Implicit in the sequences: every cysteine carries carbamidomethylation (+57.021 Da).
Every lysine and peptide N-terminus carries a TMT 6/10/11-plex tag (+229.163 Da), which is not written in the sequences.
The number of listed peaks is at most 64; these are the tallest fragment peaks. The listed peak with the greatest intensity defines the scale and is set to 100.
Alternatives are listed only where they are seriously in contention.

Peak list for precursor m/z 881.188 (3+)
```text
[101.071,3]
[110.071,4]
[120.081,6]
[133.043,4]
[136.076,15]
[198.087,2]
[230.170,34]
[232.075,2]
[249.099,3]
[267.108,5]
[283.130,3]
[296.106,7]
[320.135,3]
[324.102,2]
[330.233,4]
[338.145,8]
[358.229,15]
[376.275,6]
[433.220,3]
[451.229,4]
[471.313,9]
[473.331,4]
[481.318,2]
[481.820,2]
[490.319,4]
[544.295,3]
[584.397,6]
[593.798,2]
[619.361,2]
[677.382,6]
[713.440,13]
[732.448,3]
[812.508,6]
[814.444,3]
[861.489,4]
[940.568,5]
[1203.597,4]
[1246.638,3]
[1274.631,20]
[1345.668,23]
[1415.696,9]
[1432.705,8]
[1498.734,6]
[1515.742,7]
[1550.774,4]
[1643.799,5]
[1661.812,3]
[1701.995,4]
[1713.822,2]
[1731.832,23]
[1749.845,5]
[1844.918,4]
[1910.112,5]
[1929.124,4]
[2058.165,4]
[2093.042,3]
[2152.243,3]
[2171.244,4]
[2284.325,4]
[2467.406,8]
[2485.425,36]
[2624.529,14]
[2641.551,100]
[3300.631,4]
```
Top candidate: QLLEVQLQQNKELENK
Assignment confidence: high, 99%
Theoretical neutral mass: 2640.5419 Da | Intensity explained: 46% | Bonds covered: 11 of 15 | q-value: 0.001 | Source protein: Golgin subfamily B member 1 (GOLGB1, Q14789)
Labelled peaks: 101.071 [immonium Q], 230.170 [cleaved tag], 330.233 [a_1], 358.229 [b_1], 376.275 [y_1], 471.313 [b_2], 490.319 [y_2], 584.397 [b_3], 619.361 [y_3], 713.440 [b_4], 732.448 [y_4], 812.508 [b_5], 861.489 [y_5], 940.568 [b_6], 1701.995 [y_10], 1910.112 [b_12], 1929.124 [y_12], 2058.165 [y_13], 2152.243 [b_14], 2171.244 [y_14], 2284.325 [y_15], 2641.551 [precursor]

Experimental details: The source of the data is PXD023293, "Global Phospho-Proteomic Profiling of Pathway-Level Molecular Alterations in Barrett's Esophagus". organism=Homo sapiens. Experimental condition: material: esophageal biopsy; multiplexed: Barrett's esophagus, paired adjacent normal and non-Barrett's control biopsies. Digestion protease: trypsin. Source instrument: Q Exactive HF-X. The software merged each recognised isotope cluster into one peak at charge 1.